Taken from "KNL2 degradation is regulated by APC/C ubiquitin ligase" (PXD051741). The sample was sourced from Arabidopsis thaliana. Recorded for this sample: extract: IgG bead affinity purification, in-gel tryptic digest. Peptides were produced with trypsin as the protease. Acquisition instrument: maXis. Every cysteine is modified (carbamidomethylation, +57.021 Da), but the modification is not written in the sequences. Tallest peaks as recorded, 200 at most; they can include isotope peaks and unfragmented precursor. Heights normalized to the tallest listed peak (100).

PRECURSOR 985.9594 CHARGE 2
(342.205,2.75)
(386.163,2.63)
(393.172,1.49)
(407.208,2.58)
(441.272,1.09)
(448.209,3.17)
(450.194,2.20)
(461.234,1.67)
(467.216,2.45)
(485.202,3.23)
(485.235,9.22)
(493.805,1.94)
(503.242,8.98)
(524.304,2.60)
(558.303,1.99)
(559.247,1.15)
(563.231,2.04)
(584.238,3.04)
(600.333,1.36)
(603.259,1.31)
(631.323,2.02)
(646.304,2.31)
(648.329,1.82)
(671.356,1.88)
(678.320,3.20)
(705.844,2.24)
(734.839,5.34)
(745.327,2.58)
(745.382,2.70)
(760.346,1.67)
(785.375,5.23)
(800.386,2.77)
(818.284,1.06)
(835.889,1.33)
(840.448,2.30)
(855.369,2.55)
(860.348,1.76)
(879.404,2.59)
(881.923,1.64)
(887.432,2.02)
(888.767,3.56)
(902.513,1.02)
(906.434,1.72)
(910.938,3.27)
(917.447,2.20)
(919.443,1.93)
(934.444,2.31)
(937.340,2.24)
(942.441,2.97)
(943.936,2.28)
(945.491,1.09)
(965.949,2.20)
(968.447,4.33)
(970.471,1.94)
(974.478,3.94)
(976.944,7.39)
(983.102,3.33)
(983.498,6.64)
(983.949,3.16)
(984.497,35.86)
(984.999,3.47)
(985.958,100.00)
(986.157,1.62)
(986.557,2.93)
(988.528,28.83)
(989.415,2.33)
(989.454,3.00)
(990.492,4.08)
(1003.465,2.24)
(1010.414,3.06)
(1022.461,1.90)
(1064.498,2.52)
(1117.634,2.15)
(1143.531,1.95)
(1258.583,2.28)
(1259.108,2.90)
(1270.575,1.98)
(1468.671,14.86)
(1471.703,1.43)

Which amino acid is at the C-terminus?
Arginine, written R.

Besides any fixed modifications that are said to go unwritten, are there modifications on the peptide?
No.

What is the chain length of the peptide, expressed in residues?
18 residues.

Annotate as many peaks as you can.
407.208 y3, 678.320 y6, 1022.461 y9, 1270.575 y11, 1468.671 y13, 734.839 y13^2, 785.375 y14^2, 835.889 y15^2, 879.404 y16^2, 503.242 b5, 1064.498 b10, 485.235 b5-H2O, 976.944 p-H2O^2, 985.958 p^2

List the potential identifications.
VNSTTPTTFDQTAEATMR
How sure: 0.99

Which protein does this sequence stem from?
WRKY transcription factor 6 (WRKY6, Q9C519), residues 279 to 296 (shared; other genes: 2).

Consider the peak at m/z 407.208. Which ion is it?
m/z 407.208 is due to y3, that is, the last 3 residues (TMR), charge 1+.

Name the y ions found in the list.
y3, y6, y9, y11, y13, y14, y15 and y16.

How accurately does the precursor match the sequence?
The expected m/z is 985.9598, making the error -0.4 ppm.